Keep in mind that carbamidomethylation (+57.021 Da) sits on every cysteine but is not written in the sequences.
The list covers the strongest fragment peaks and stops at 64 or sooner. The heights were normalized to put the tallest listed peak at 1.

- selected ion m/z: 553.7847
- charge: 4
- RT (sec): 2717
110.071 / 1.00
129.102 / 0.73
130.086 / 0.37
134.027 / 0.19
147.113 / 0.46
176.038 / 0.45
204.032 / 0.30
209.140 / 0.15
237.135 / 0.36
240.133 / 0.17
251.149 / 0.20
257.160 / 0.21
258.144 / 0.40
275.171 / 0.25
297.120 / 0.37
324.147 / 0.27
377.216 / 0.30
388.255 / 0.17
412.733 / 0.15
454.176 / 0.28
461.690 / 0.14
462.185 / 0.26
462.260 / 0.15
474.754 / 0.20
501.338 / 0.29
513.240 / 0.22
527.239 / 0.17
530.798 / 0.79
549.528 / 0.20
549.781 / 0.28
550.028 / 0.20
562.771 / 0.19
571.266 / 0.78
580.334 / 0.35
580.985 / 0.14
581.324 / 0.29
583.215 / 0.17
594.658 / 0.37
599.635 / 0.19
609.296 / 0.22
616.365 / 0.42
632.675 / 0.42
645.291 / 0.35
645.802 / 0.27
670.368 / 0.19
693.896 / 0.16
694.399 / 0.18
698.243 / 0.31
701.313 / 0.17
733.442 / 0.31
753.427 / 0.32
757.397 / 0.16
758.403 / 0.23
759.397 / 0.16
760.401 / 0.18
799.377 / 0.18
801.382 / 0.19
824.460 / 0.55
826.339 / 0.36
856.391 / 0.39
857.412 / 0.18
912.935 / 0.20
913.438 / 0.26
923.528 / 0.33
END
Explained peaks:
- 147.113: y1 +K
- 275.171: y2 +Q
- 388.255: y3 +I
- 501.338: y4 +L
- 616.365: y5 +D
- 753.427: y6 +H
- 377.216: y6 2+
- 824.460: y7 +A
- 412.733: y7 2+
- 923.528: y8 +V
- 462.260: y8 2+
- 530.798: y9 2+ +H
- 580.334: y10 2+ +V
- 693.896: y12 2+ +NL
- 632.675: y16 3+
- 474.754: y16 4+
- 670.368: y17 3+ +L
- 698.243: b5
- 826.339: b6 +K
- 527.239: b8 2+ +NL
- 856.391: b14 2+
- 571.266: b14 3+
- 912.935: b15 2+ +L
- 129.102: y1-H2O
- 130.086: y1-NH3
- 257.160: y2-H2O
- 258.144: y2-NH3
- 461.690: b7-H2O 2+
- 462.185: b7-NH3 2+
- 549.528: prec-NH3 4+
- 209.140: internal VH-CO
- 237.135: internal VH
- 251.149: internal LH
- 110.071: imm. H
- 549.781: prec-NH3 4+ isotope
- 550.028: prec-NH3 4+ 2nd isotope
- 694.399: y12 2+ isotope
- 913.438: b15 2+ isotope
Shortlist:
* [Carbamyl]-CLHEDKNLVHVAHDLIQK (very strong)
Chemical formula: C95H154N30O29S
Backbone bonds with an ion: 14 of 17
Protein match: Protein FAM118B (FAM118B, Q9BPY3)
Taxon: Homo sapiens
Observed mass: 2211.110 Da

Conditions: The sample was obtained from Homo sapiens. The protease used was trypsin. Method used for fragmentation: HCD.